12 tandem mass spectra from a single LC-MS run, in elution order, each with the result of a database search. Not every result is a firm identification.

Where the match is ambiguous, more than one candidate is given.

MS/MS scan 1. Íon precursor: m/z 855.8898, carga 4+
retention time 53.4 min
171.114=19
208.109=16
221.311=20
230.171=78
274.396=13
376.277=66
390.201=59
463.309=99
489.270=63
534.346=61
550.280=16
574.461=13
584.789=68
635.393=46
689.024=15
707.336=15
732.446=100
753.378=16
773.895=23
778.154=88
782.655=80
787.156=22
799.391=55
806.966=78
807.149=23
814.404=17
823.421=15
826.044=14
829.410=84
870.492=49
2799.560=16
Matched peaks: y1 +K(tmt) at 376.277; y2 +S at 463.309; y3 +A at 534.346; y4 +T at 635.393; y5 +P at 732.446; y13²⁺ at 799.391; b1 +(tmt)-C(cam) at 390.201; b2 +V at 489.270; b5 +PQD at 829.410; b7²⁺ +NR at 550.280; b8-H3PO4²⁺ at 584.789; whole tag at 230.171
Shortlist:
#1 (tmt)-C(cam)VPQDNRS(ph)PHRS(ph)PVQSAESS(ph)PTASK(tmt)	speculative
#2 (tmt)-C(cam)VPQDNRS(ph)PHRSPVQSAES(ph)S(ph)PTASK(tmt)	speculative
#3 (tmt)-C(cam)VPQDNRS(ph)PHRSPVQS(ph)AESS(ph)PTASK(tmt)	speculative
#4 (tmt)-C(cam)VPQDNRS(ph)PHRS(ph)PVQSAES(ph)SPTASK(tmt)	speculative
The fragments leave the site open.

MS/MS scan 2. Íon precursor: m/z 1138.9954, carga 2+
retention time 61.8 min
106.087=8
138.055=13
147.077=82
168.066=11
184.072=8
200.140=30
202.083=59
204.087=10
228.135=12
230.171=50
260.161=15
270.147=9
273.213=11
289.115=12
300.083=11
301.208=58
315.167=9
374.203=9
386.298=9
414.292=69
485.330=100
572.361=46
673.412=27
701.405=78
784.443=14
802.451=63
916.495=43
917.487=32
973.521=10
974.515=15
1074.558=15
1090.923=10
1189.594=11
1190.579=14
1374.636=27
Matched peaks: y1 +Q at 147.077; y2 +I at 260.161; y3 +N at 374.203; b1 +(tmt)-A at 301.208; b2 +L at 414.292; b3 +A at 485.330; b4 +S at 572.361; b5 +E at 701.405; b6 +T at 802.451; b7 +N at 916.495; b8 +G at 973.521; b9 +T at 1074.558; b10 +D at 1189.594; b6-H2O at 784.443; a1 at 273.213; a2 at 386.298; a5 at 673.412; SN-H2O internal at 184.072; NI-CO internal at 200.140; SN internal at 202.083; NI internal at 228.135; SNS internal at 289.115; SNI internal at 315.167; whole tag at 230.171
Shortlist:
#1 (tmt)-ALASETNGTDS(ph)N(deam)GSNSSNIQ	tentative
#2 (tmt)-ALASETNGTDS(ph)NGSNSSNIQ via the M+1 peak	speculative
#3 (tmt)-ALASETNGTDSNGS(ph)NSSNIQ via the M+1 peak	speculative
#4 (tmt)-ALASETNGTDS(ph)NGSN(deam)SSNIQ	speculative

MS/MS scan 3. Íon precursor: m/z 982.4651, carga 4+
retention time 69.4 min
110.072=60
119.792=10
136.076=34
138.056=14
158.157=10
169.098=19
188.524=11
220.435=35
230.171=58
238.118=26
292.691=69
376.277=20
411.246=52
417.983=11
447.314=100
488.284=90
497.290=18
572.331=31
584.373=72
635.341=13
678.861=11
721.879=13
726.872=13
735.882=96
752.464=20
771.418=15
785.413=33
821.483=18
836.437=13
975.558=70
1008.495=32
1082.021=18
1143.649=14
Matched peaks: y1 +K(tmt) at 376.277; y2 +A at 447.314; y3 +H at 584.373; y3²⁺ at 292.691; y5 +PA at 752.464; b9²⁺ at 635.341; b10²⁺ +S at 678.861; b11²⁺ +N at 735.882; b12²⁺ +V at 785.413; b16²⁺ at 1008.495; b17²⁺ +M(ox) at 1082.021; y6-H3PO4 at 821.483; y6-H3PO4²⁺ at 411.246; y8-H3PO4 at 975.558; y8-H3PO4²⁺ at 488.284; y10-H3PO4 at 1143.649; y10-H3PO4²⁺ at 572.331; b11-H2O²⁺ at 726.872; PA internal at 169.098; imm. H at 110.072; imm. Y at 136.076; whole tag at 230.171
Shortlist:
#1 (tmt)-NRPETSLNQSNVTTEDM(ox)YTNGSPAPGS(ph)PAHAK(tmt) via the M+1 peak	good

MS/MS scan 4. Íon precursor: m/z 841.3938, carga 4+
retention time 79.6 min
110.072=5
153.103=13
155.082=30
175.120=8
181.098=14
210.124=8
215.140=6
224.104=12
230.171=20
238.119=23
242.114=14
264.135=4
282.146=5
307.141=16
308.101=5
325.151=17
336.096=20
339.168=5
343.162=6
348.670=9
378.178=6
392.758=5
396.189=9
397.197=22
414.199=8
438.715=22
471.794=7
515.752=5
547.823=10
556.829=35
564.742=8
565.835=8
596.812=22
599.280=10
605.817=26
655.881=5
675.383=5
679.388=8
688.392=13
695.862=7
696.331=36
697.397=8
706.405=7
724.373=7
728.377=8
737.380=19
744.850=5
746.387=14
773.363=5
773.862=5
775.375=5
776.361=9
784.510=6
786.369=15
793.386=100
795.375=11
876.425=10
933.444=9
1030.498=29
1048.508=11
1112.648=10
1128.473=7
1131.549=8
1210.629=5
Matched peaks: y1 +R at 175.120; y5 at 599.280; y6 +P at 696.331; y6²⁺ at 348.670; y7 +P at 793.386; y7²⁺ at 397.197; y10 +PGT(ph) at 1128.473; y10²⁺ at 564.742; y7-H2O at 775.375; y7-NH3 at 776.361; y8-H3PO4 at 876.425; y8-H3PO4²⁺ at 438.715; y9-H3PO4 at 933.444; y10-H3PO4 at 1030.498; y10-H3PO4²⁺ at 515.752; y11-H3PO4 at 1131.549; b4-H3PO4 at 784.510; b4-H3PO4²⁺ at 392.758; b6-H3PO4²⁺ at 471.794; b8-H3PO4 at 1210.629; b8-H3PO4²⁺ at 605.817; b10-H2O²⁺ at 744.850; b11-H2O²⁺ at 795.375; PG internal at 155.082; IT internal at 215.140; PGS-H2O internal at 224.104; PGS internal at 242.114; PPS-H2O internal at 264.135; PPS internal at 282.146; PGT(ph) internal at 336.096; TPGS internal at 343.162; PGSTA internal at 414.199; whole tag at 230.171
Shortlist:
#1 (tmt)-AGK(tmt)S(ph)GTS(ph)TPTTPGSTAITPGT(ph)PPSYSSR	tentative
#2 (tmt)-AGK(tmt)SGT(ph)ST(ph)PTTPGSTAITPGT(ph)PPSYSSR	speculative
#3 (tmt)-AGK(tmt)S(ph)GT(ph)STPTTPGSTAITPGT(ph)PPSYSSR	speculative
The fragments leave the site open.

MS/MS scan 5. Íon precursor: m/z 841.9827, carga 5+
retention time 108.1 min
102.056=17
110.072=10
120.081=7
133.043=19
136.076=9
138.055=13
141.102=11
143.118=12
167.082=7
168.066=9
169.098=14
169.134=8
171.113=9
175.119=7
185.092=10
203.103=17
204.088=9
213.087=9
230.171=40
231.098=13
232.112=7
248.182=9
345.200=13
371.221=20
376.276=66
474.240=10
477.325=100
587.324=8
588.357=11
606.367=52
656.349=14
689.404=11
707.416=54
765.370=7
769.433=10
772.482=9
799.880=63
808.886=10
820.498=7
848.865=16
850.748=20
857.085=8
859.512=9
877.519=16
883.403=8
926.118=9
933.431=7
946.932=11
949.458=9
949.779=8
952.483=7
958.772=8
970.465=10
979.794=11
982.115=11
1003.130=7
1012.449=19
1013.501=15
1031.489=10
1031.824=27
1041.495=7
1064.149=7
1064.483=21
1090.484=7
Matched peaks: y1 +K(tmt) at 376.276; y2 +T at 477.325; y3 +E at 606.367; y4 +T at 707.416; y5 +L at 820.498; y6 +G at 877.519; b1 +(tmt)-D at 345.200; b2 +E at 474.240; b3 +L at 587.324; y3-H2O at 588.357; y4-H2O at 689.404; y6-H2O at 859.512; b4-H3PO4 at 656.349; b5-H3PO4 at 769.433; b7-H3PO4 at 1013.501; b12-H3PO4²⁺ at 765.370; b13-H3PO4²⁺ at 848.865; b15-H3PO4²⁺ at 946.932; b18-H3PO4²⁺ at 1090.484; GL-CO internal at 143.118; SP-H2O internal at 167.082; GL internal at 171.113; SP internal at 185.092; TE-CO internal at 203.103; TE-H2O internal at 213.087; TE internal at 231.098; imm. E at 102.056; imm. C(cam) at 133.043; whole tag at 230.171
Shortlist:
#1 (tmt)-DELS(ph)LEDSSRGES(ph)PVTADVS(ph)RGSPEC(cam)VGLTETK(tmt)	tentative
#2 (tmt)-DELS(ph)LEDSSRGES(ph)PVTADVSRGS(ph)PEC(cam)VGLTETK(tmt)	speculative
The fragments leave the site open.

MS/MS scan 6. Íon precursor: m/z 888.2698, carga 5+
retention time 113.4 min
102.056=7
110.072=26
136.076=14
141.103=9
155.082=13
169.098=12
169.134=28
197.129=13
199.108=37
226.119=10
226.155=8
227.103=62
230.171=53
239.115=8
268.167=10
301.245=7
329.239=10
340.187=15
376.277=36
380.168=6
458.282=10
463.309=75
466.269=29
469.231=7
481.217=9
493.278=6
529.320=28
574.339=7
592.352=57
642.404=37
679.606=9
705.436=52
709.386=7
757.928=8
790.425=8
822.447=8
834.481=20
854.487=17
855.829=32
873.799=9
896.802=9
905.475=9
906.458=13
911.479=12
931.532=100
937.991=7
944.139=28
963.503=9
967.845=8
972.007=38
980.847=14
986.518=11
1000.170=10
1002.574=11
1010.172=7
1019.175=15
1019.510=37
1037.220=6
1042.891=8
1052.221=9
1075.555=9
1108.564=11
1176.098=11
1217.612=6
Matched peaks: y1 +K(tmt) at 376.277; y2 +S at 463.309; y3 +E at 592.352; y4 +L at 705.436; y5 +E at 834.481; y6 +P at 931.532; y6²⁺ at 466.269; y7 +A at 1002.574; b1 +(tmt)-V at 329.239; b2 +E at 458.282; b3 +A at 529.320; b4 +I at 642.404; b6 +PN(deam) at 854.487; b10²⁺ at 757.928; b11²⁺ +E at 822.447; b21³⁺ at 944.139; b23³⁺ +PA at 1000.170; b24³⁺ +G at 1019.175; y3-H2O at 574.339; y7-NH3²⁺ at 493.278; y18-H2O²⁺ at 1075.555; b14-H2O²⁺ at 972.007; b18-NH3²⁺ at 1217.612; a1 at 301.245; PA-CO internal at 141.103; GP internal at 155.082; PA internal at 169.098; PV-CO internal at 169.134; PV internal at 197.129; PE-CO internal at 199.108; PAG internal at 226.119; PE internal at 227.103; PVA internal at 268.167; PEL internal at 340.187; HQN internal at 380.168; PELE internal at 469.231; imm. E at 102.056; imm. H at 110.072; whole tag at 230.171; b24³⁺ iso1 at 1019.510
Shortlist:
#1 (tmt)-VEAIPN(deam)SK(tmt)SEEETSPLVT(ph)HQNPAGPVAIAPELESK(tmt)	good

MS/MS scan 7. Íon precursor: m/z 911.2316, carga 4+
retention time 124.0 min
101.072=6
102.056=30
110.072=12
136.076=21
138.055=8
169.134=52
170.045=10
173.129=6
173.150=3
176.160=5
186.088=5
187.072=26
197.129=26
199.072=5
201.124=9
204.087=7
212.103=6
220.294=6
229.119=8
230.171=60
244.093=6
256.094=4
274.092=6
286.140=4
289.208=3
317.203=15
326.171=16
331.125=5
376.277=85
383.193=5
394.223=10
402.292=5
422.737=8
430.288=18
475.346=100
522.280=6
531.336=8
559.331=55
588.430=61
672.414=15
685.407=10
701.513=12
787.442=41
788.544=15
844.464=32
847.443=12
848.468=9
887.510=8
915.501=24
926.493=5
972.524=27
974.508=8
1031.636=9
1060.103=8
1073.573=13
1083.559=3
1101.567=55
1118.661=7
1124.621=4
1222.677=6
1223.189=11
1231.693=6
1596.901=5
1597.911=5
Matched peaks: y1 +K(tmt) at 376.277; y2 +V at 475.346; y3 +L at 588.430; y4 +L at 701.513; y5 +S at 788.544; y8 +GGE at 1031.636; y9 +S at 1118.661; b1 +(tmt)-S at 317.203; b2 +L at 430.288; b3 +E at 559.331; b4 +L at 672.414; b5 +N(deam) at 787.442; b6 +G at 844.464; b7 +A at 915.501; b8 +G at 972.524; b9 +E at 1101.567; b9-H2O at 1083.559; b18-H3PO4²⁺ at 974.508; a1 at 289.208; a2 at 402.292; a3 at 531.336; a7 at 887.510; a9 at 1073.573; PV-CO internal at 169.134; LS-CO internal at 173.129; GAG internal at 186.088; GE internal at 187.072; PV internal at 197.129; LS internal at 201.124; GPG internal at 212.103; LN(deam) internal at 229.119; N(deam)GA internal at 244.093; LN(deam)G internal at 286.140; EPV internal at 326.171; SGGE internal at 331.125; GEPV internal at 383.193; imm. E at 102.056; whole tag at 230.171
Shortlist:
#1 (tmt)-SLELN(deam)GAGEPVEGAPRAS(ph)PGPGGLSGGESLLVK(tmt)	good

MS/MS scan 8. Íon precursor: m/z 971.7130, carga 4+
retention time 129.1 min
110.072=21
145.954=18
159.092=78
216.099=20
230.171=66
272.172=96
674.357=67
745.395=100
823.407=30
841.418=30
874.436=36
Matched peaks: y2 +PR at 272.172; b4 at 674.357; b5 +A at 745.395; b6 +E at 874.436; y8-H3PO4 at 823.407; SQ internal at 216.099; imm. W at 159.092; whole tag at 230.171
Shortlist:
#1 (tmt)-VSEEAESQQWDTSK(tmt)GDQVSQNGLPAEQGS(ph)PR via the M+1 peak	tentative
#2 (tmt)-VSEEAESQQWDTSK(tmt)GDQVS(ph)QNGLPAEQGSPR via the M+1 peak	speculative
#3 (tmt)-VSEEAESQQWDTS(ph)K(tmt)GDQVSQNGLPAEQGSPR via the M+1 peak	speculative
The fragments leave the site open.

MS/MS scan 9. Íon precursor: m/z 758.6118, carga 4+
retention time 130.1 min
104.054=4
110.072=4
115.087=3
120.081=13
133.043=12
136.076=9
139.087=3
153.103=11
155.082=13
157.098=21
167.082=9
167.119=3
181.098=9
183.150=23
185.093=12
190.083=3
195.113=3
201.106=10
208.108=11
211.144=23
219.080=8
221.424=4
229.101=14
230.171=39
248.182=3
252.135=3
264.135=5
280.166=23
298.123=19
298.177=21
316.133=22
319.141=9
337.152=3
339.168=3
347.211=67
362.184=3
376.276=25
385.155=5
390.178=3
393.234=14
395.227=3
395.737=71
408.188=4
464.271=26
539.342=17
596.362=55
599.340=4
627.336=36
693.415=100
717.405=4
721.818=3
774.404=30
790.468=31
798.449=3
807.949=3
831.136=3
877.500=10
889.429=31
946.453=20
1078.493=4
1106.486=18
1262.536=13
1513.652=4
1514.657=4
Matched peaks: y1 +K(tmt) at 376.276; y2 +Y at 539.342; y3 +G at 596.362; y4 +P at 693.415; y4²⁺ at 347.211; y5 +P at 790.468; y5²⁺ at 395.737; y6 +S at 877.500; b1 +(tmt)-Y at 393.234; b2 +A at 464.271; b3 +Y at 627.336; b4 +F at 774.404; b5 +N(deam) at 889.429; b6 +G at 946.453; b7 +C(cam) at 1106.486; b9-H3PO4 at 1262.536; a3 at 599.340; a7 at 1078.493; PG internal at 155.082; SP-CO internal at 157.098; SP-H2O internal at 167.082; PP-CO internal at 167.119; PL-CO internal at 183.150; SP internal at 185.093; PP internal at 195.113; PM-CO internal at 201.106; PL internal at 211.144; MS internal at 219.080; PM internal at 229.101; PPG internal at 252.135; PLS-H2O internal at 280.166; SPM-H2O internal at 298.123; PLS internal at 298.177; SPM internal at 316.133; SPPG internal at 339.168; PLSP internal at 395.227; imm. M at 104.054; imm. F at 120.081; imm. C(cam) at 133.043; imm. Y at 136.076; whole tag at 230.171
Shortlist:
#1 (tmt)-YAYFN(deam)GC(cam)S(ph)SPTAPLSPMSPPGYK(tmt)	good

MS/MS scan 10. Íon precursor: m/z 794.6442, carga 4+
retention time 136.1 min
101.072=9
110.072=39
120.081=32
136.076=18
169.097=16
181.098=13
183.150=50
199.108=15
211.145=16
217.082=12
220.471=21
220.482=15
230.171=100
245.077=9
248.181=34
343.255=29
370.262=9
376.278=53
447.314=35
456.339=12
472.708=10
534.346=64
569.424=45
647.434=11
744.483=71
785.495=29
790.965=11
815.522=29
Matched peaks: y1 +K(tmt) at 376.278; y2 +A at 447.314; y3 +S at 534.346; y4 +L at 647.434; y5 +P at 744.483; y6 +A at 815.522; b1 +(tmt)-L at 343.255; b2 +I at 456.339; b3 +L at 569.424; b5 +TD at 785.495; AP internal at 169.097; PT-H2O internal at 181.098; PL-CO internal at 183.150; PT internal at 199.108; PL internal at 211.145; TD internal at 217.082; DE internal at 245.077; imm. F at 120.081; whole tag at 230.171
Shortlist:
#1 (tmt)-LILTDNGS(ph)APTFC(cam)SDDEDVAPLSAK(tmt) via the M+1 peak	tentative
#2 (tmt)-LILTDN(deam)GS(ph)APTFC(cam)SDDEDVAPLSAK(tmt)	speculative
#3 (tmt)-LILTDNGSAPTFC(cam)S(ph)DDEDVAPLSAK(tmt) via the M+1 peak	speculative
#4 (tmt)-LILTDNGSAPT(ph)FC(cam)SDDEDVAPLSAK(tmt) via the M+1 peak	speculative

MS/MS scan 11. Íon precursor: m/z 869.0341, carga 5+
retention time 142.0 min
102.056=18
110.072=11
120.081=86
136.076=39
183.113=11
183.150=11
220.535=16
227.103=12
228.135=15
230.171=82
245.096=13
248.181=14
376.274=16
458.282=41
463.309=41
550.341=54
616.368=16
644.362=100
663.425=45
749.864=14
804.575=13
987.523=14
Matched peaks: y1 +K(tmt) at 376.274; y2 +S at 463.309; y3 +S at 550.341; y4 +I at 663.425; b2 +(tmt)-DL at 458.282; b3 +W at 644.362; b6 +PM(ox)V at 987.523; a3 at 616.368; PE internal at 227.103; PM(ox) internal at 245.096; imm. E at 102.056; imm. F at 120.081; whole tag at 230.171
Shortlist:
#1 (tmt)-DLWPM(ox)VS(ph)PEDTQSLSFSEESPSK(tmt)ETSLDISSK(tmt) via the M+1 peak	speculative
#2 (tmt)-DLWPM(ox)VSPEDTQSLSFSEES(ph)PSK(tmt)ETSLDISSK(tmt) via the M+1 peak	speculative
#3 (tmt)-DLWPM(ox)VSPEDTQSLSFSEESPSK(tmt)ETS(ph)LDISSK(tmt) via the M+1 peak	speculative
The fragments leave the site open.

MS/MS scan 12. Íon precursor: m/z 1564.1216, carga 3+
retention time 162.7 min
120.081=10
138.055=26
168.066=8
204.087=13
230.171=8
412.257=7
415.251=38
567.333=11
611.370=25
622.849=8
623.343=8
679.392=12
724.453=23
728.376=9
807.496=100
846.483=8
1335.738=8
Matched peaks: y12 at 1335.738; b2 +(tmt)-GQ at 415.251; b4 +PV at 611.370; b5 +L at 724.453; y8-H2O at 846.483; b6-H3PO4 at 807.496; IANI internal at 412.257; imm. F at 120.081; whole tag at 230.171
Shortlist:
#1 (tmt)-GQPVLT(ph)PPDQLVIANIDQSDFEGFSYVNPQFVHPILQSAV via the M+1 peak	speculative
#2 (tmt)-GQPVLT(ph)PPDQLVIAN(deam)IDQSDFEGFSYVNPQFVHPILQSAV	speculative
#3 (tmt)-GQPVLT(ph)PPDQLVIANIDQSDFEGFSYVN(deam)PQFVHPILQSAV	speculative
Deamidation and a 13C precursor both add about 1 Da.

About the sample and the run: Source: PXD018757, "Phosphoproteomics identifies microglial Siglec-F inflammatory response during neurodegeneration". The sample analysed here came from Mus musculus. Sample conditions: method: TMT labelled, phosphopeptide enrichment, LC-MS/MS. Digestion was done with trypsin. The method of fragmentation was HCD.